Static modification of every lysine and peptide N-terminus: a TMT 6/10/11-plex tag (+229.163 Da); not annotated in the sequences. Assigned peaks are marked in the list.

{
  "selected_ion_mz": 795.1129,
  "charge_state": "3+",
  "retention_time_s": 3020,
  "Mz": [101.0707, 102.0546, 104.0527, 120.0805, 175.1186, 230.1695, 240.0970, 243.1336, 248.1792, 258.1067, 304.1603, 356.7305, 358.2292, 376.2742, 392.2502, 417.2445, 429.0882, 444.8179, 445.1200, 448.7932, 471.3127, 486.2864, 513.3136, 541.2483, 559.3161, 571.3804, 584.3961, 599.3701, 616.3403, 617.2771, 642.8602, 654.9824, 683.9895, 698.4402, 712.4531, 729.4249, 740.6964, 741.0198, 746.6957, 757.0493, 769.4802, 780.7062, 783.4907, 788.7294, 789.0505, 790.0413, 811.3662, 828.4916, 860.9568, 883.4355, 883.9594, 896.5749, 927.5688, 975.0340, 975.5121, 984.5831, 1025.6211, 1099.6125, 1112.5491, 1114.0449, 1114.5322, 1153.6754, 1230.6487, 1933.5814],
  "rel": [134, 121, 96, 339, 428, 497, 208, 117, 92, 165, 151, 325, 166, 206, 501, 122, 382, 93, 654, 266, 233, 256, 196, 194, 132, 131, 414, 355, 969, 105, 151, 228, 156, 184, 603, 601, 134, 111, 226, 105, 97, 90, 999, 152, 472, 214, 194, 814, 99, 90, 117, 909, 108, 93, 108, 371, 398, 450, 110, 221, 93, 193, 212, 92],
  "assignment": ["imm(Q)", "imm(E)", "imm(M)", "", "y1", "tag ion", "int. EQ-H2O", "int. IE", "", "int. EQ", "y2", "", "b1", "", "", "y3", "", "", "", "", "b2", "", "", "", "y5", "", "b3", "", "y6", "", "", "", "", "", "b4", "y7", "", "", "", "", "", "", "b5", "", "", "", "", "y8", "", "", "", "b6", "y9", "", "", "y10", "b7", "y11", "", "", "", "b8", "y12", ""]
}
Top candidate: QLIQAIEQMDGVVLGAALER
Assignment confidence: 0.90
Runners-up: nothing close
Modified residues: only the fixed ones; Chemical formula: C101[13C]4H180N27[15N]O32S; Theoretical neutral mass: 2382.3144 Da; Precursor mass error: +1.0 ppm; Intensity explained: 56%; Bonds covered: 18 of 19; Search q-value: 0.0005; Precursor neutral mass: 2382.317 Da; Order not shown by the fragments: none

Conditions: TMT-labelled peptides; LC-MS/MS with Top10 HCD, isolation window 2, stepped collision energy 45, 60 min gradient. The proteins underwent trypsin digestion. Precursor fragmentation: HCD.